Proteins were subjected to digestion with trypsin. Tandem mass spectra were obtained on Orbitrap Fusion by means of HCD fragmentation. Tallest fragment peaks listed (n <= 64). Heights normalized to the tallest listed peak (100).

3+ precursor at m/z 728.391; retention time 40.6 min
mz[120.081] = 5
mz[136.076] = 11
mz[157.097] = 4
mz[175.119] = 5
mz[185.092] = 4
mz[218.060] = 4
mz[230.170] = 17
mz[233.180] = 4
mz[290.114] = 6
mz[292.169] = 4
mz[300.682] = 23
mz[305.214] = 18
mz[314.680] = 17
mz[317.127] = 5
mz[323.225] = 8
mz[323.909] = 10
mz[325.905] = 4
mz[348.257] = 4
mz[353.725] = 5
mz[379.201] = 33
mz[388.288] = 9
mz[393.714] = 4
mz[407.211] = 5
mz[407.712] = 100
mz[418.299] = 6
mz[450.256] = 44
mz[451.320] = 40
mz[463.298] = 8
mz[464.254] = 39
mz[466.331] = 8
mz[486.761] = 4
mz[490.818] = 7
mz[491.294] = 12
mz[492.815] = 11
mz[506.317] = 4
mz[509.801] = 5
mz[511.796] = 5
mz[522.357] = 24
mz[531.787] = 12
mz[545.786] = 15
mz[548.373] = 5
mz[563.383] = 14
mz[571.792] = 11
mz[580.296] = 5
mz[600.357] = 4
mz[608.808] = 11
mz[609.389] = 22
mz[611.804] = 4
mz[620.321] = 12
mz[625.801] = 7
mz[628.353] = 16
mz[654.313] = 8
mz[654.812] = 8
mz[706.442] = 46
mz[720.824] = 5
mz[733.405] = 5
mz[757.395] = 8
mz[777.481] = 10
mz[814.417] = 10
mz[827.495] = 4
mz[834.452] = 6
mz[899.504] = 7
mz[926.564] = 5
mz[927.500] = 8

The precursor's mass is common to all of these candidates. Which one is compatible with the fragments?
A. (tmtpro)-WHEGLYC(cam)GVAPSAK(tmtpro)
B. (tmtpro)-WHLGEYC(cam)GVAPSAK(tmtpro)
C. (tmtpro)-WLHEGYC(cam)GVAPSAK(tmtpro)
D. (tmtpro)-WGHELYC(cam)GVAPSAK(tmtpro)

It is A, (tmtpro)-WHEGLYC(cam)GVAPSAK(tmtpro). The b and y ion matches total 18 for A, 14 for B, 12 for C and 14 for D.

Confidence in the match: very strong, 99%
Peaks accounted for:
407.71 b4^2
706.44 y4
451.32 y1
464.25 b5^2
379.20 b3^2
522.36 y2
609.39 y3
305.21 tag ion
314.68 b2^2
628.35 b2
545.79 b6^2
620.32 y9-NH3^2
491.29 b1
136.08 Imm-Y
777.48 y5
814.42 b4
757.40 b3
463.30 a1
927.50 b5
654.81 b8^2 M+1
654.31 b8^2
899.50 a5
625.80 b7^2
317.13 int C(cam)GV
353.73 y4^2
157.10 int GV
185.09 int PS
600.36 a2
218.06 int C(cam)G